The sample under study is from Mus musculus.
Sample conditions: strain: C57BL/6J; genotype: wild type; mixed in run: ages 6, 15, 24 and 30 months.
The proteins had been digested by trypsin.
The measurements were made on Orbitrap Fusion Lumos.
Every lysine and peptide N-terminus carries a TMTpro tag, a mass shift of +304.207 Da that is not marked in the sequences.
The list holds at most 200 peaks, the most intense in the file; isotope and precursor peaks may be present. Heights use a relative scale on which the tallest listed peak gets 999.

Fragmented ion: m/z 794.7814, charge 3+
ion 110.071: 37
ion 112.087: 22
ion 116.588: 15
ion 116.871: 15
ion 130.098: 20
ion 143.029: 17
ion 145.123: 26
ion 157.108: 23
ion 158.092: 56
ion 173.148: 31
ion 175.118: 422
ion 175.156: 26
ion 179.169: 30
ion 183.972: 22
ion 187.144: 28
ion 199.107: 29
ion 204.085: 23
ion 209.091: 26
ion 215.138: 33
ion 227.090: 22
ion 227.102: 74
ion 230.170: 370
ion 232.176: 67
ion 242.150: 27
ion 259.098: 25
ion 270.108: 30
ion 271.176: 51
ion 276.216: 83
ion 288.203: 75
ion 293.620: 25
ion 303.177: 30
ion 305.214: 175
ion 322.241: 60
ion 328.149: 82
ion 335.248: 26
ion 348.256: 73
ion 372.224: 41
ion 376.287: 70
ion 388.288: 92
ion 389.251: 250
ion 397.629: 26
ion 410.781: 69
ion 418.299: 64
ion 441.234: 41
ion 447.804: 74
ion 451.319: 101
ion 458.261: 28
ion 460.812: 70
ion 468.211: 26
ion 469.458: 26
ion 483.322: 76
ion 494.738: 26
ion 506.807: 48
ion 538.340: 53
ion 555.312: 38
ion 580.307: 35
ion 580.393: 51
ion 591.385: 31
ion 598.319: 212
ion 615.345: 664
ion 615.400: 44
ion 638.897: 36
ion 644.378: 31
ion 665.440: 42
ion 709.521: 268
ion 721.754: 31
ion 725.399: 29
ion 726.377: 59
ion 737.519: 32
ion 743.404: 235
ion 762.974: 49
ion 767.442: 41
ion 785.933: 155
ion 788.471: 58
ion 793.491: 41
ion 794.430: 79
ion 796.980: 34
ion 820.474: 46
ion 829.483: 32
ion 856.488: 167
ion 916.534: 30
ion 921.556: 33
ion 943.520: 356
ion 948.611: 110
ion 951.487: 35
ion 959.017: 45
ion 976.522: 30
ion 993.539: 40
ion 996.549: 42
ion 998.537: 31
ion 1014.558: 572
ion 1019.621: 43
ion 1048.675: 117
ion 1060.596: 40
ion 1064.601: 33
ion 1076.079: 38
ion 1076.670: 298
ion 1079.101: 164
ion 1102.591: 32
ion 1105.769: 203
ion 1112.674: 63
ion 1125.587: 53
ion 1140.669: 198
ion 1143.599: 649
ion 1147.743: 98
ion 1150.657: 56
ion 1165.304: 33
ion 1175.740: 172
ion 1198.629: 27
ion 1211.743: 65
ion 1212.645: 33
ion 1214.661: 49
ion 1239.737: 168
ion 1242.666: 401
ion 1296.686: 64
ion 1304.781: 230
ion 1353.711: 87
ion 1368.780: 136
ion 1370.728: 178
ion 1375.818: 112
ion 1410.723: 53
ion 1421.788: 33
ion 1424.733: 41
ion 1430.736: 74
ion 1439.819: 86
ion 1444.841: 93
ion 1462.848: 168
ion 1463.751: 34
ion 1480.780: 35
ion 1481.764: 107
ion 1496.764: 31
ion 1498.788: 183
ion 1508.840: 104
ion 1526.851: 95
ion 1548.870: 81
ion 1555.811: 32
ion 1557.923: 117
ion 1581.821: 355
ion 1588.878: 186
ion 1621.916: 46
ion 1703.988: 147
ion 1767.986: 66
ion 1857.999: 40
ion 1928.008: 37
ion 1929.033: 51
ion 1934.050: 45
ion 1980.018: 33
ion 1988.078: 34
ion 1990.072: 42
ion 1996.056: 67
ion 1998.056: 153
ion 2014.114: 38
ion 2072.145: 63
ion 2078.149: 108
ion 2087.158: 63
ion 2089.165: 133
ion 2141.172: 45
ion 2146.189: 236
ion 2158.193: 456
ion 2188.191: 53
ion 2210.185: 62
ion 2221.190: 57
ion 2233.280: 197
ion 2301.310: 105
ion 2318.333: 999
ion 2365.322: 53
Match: KM[Oxidation]QQVEASLQPETLR - 98%
PTMs: oxidation on M2
Precursor mass error: -0.4 ppm
Explained intensity: 52%
Neutral mass: 2381.322 Da
Interpreted peaks: 112.087: Imm-R-17; 157.108: y1-18; 158.092: y1-17; 175.118: y1; 187.144: internal TL-28; 199.107: internal PE-28; 209.091: internal PE-18; 215.138: internal TL; 227.102: internal PE; 242.150: internal LQ; 271.176: y2-17; 288.203: y2; 305.214: intact tag; 328.149: internal PET; 372.224: y3-17; 389.251: y3; 441.234: internal PETL; 506.807: b3^2; 598.319: y5-17; 615.345: y5; 709.521: a1; 725.399: y6-18; 726.377: y6-17; 737.519: b1; 743.404: y6; 820.474: b9^2; 856.488: y7; 943.520: y8; 948.611: b3-64; 996.549: y9-18; 1014.558: y9; 1076.670: b4-64; 1112.674: a4; 1125.587: y10-18; 1140.669: b4; 1143.599: y10; 1175.740: b5-64; 1211.743: a5; 1239.737: b5; 1242.666: y11; 1304.781: b6-64; 1353.711: y12-17; 1368.780: b6; 1370.728: y12; 1375.818: b7-64; 1439.819: b7; 1462.848: b8-64; 1480.780: y13-18; 1481.764: y13-17; 1498.788: y13; 1508.840: b8-18; 1526.851: b8; 1581.821: y14-64; 1621.916: b9-18; 1703.988: b10-64; 1767.986: b10